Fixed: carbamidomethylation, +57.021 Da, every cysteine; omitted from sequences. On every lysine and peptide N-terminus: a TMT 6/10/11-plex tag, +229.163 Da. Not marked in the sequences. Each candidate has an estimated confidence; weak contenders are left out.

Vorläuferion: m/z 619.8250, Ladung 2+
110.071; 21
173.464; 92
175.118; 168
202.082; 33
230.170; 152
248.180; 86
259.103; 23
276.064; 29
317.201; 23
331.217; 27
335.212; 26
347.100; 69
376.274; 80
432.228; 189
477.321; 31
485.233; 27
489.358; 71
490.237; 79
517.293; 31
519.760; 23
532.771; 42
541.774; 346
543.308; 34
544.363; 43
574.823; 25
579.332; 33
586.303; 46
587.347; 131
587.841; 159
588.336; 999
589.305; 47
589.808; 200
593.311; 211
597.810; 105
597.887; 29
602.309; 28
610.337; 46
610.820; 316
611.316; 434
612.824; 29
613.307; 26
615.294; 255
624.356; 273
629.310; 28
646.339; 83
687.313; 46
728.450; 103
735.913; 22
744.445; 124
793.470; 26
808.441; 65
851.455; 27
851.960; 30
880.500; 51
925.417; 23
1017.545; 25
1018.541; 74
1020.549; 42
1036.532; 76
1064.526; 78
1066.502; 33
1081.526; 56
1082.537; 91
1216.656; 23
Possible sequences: no peptide assigned

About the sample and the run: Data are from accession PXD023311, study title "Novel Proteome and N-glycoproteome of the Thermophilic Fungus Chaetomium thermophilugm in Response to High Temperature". The sample was taken from Thermochaetoides thermophila. The sample: strain: CGMCC 3.17990; material: mycelium; medium: CCM medium; time: 3 days growth; temperature: 30, 50 and 55 °C mixed in one TMT set; fraction: 5. The digestion used trypsin. Tandem mass spectra were obtained on Q Exactive Plus by means of HCD fragmentation.